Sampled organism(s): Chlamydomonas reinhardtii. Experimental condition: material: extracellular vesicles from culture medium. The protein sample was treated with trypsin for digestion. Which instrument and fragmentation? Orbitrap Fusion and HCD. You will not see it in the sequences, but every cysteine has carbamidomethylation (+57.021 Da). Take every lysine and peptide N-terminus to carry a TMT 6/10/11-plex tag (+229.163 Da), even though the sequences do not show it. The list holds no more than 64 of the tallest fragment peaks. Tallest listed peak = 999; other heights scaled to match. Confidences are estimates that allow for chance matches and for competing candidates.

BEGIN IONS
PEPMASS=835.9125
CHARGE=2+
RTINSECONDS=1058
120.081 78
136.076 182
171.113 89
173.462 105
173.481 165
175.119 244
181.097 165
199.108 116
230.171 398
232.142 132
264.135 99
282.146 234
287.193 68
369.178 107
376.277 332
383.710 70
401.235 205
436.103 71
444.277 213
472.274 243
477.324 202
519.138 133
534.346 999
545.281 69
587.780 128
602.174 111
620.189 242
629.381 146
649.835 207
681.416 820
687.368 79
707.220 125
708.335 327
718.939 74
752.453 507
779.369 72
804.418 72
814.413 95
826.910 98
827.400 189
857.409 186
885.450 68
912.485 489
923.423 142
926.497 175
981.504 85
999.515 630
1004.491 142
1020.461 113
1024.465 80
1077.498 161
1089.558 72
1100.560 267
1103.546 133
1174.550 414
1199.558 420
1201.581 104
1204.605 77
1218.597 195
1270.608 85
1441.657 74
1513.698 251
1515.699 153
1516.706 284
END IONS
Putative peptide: GNAPGCAFVTYER
Confidence: 99%
Error: +1.1 ppm
Matched intensity: 24%
Cleavages seen: 9 of 12
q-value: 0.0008
Measured neutral mass: 1669.810 Da
Assignments: 120.081 [imm. F]; 136.076 [imm. Y]; 175.119 [y1]; 230.171 [tag ion]; 287.193 [b1]; 401.235 [b2]; 444.277 [a3]; 472.274 [b3]; 814.413 [y6]; 826.910 [prec-H2O++]; 827.400 [prec-NH3++]; 857.409 [b7]; 885.450 [y7]; 1004.491 [b8]; 1103.546 [b9]; 1199.558 [y10]; 1204.605 [b10]; 1270.608 [y11]